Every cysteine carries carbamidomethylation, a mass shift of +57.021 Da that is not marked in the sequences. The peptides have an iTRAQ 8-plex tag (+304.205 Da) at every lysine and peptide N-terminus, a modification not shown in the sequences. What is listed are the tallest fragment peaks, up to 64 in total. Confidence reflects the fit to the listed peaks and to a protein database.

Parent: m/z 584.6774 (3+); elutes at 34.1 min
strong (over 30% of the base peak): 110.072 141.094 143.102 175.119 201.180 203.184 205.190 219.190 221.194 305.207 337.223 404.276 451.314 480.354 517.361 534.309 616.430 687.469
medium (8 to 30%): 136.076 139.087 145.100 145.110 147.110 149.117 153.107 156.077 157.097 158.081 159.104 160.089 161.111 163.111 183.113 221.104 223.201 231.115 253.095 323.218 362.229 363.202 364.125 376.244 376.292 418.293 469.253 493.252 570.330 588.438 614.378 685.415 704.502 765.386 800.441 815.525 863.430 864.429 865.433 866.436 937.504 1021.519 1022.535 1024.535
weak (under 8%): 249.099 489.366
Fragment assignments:
| m/z | ion |
|---|---|
| 404.276 | b1 |
| 517.361 | b2 |
| 451.314 | y1 |
| 110.072 | imm H |
| 616.430 | b3 |
| 687.469 | b4 |
| 534.309 | b7^2 |
| 815.525 | b5 |
| 614.378 | y2 |
| 685.415 | y3 |
| 800.441 | y4 |
| 136.076 | imm Y |
| 469.253 | y5^2 |
| 937.504 | y5 |
| 588.438 | a3 |
| 489.366 | a2 |
Proposed sequence: VLVAQHDAYK
ID confidence: almost certain
Mods: only the fixed ones | Chemical formula: C66[13C]14H130N20[15N]2O21 | Matched intensity: 40% | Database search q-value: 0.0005 | Precursor neutral mass: 1751.010 Da

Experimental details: Organism: Sus scrofa domesticus. Sample conditions: run type: fraction series; strain: Duroc x Landrace x Large White crossbred; material: longissimus dorsi skeletal muscle; multiplexed diets: control (1.31% lysine), lysine deficiency (0.83% lysine), lysine rescue, pooled reference; fraction: 14. Proteins were proteolysed with trypsin. Measured on Orbitrap Fusion (HCD).